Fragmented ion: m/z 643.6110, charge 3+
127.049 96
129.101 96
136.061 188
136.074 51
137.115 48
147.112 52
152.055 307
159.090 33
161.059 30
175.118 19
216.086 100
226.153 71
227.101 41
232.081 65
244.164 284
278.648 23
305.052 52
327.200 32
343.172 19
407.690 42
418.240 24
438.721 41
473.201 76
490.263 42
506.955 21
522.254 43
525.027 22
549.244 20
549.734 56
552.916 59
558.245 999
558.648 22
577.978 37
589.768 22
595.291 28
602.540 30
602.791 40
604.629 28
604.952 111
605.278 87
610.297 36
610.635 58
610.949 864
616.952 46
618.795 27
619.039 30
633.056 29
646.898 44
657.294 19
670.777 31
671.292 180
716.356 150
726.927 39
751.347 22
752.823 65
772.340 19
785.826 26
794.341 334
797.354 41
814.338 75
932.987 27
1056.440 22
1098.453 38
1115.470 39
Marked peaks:
- y1, 147.112
- y2, 244.164
- y6, 814.338
- b4^2, 278.648
- b5^2, 343.172
- b6^2, 407.690
- b8, 1115.470
- b8^2, 558.245
- b10^2, 671.292
- b11^2, 752.823
- y1-18, 129.101
- y2-18, 226.153
- y3-98, 327.200
- y4-98, 490.263
- y6-98, 716.356
- b6-17, 797.354
- b8-17, 1098.453
- b8-18^2, 549.244
- b8-17^2, 549.734
- b12-98^2, 794.341
- prec-98^3, 610.949
- PE internal, 227.101
- imm(W), 159.090
Suggested sequence: RNREEEWDPEYT(ph)PK, probability 99%
Mods: phosphorylation on T12; Chemical formula: C80H118N23O31P; Precursor error: +0.5 ppm; Matched intensity: 63%; Bonds covered: 8 of 13; From protein: Thyroid hormone receptor-associated protein 3 (THRAP3, Q9Y2W1); Residues: 863-876; Organism: Homo sapiens; Measured neutral mass: 1927.811 Da; Order not shown by the fragments: R1-E4, W7-D8, P9-E10

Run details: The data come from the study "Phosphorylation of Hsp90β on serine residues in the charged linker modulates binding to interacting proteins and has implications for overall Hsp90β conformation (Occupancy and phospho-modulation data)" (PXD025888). The sample under study is from Homo sapiens. The instrument used was Orbitrap Fusion.